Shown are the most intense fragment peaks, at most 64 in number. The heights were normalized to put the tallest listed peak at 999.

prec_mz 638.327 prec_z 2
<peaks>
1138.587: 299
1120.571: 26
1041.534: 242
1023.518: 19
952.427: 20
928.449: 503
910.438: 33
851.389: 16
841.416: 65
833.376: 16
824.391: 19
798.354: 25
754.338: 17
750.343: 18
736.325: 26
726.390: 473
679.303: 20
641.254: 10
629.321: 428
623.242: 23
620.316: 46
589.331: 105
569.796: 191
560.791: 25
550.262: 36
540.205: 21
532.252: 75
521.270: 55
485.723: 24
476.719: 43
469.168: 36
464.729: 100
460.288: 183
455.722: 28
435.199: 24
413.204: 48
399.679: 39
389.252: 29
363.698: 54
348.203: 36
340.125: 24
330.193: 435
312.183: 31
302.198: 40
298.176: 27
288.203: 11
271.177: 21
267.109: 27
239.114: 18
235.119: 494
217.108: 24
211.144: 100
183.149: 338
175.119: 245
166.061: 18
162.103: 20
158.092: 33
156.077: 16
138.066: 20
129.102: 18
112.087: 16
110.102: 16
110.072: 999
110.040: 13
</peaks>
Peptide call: HPLSDHEATLR (prob. 50%); else HPISDHEATLR (prob. 50%)
Mass alone cannot separate the I and L versions.
Observed mass: 1274.639 Da
Annotated peaks, taking the likeliest candidate:
- 110.072: imm H
- 928.449: y8
- 235.119: b2
- 726.390: y6
- 330.193: b3-18
- 629.321: precursor-18^2
- 183.149: int PL-28
- 1138.587: y10
- 175.119: y1
- 1041.534: y9
- 569.796: y10^2
- 460.288: y4
- 589.331: y5
- 464.729: y8^2
- 211.144: int PL
- 532.252: b5-18
- 841.416: y7
- 521.270: y9^2
- 363.698: y6^2
- 413.204: int PLSD
- 399.679: b7-18^2
- 550.262: b5
- 469.168: int SDHE
- 348.203: b3
- 158.092: y1-17
- 910.438: y8-18
- 389.252: y3
- 455.722: y8-18^2
- 267.109: int HE
- 298.176: int PLS
- 1120.571: y10-18
- 798.354: b7-18
- 560.791: y10-18^2
- 217.108: b2-18
- 485.723: b9-18^2
- 340.125: int SDH
- 435.199: b8-18^2
- 271.177: y2-17
- 679.303: int PLSDHE
- 1023.518: y9-18
- 824.391: y7-17
- 239.114: int HE-28
- 112.087: imm R-17
- 288.203: y2

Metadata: Sample from Homo sapiens. Conditions of this sample: strain: EBV-transformed B-lymphoblastoid cell line; material: cells; medium: RPMI with 10% fetal calf serum; extract: HLA-DQ bound peptides, anti-DQ affinity purification and acid elution; method: nano-LC C18, Q Exactive data-dependent acquisition, positive mode. Ions fragmented via HCD.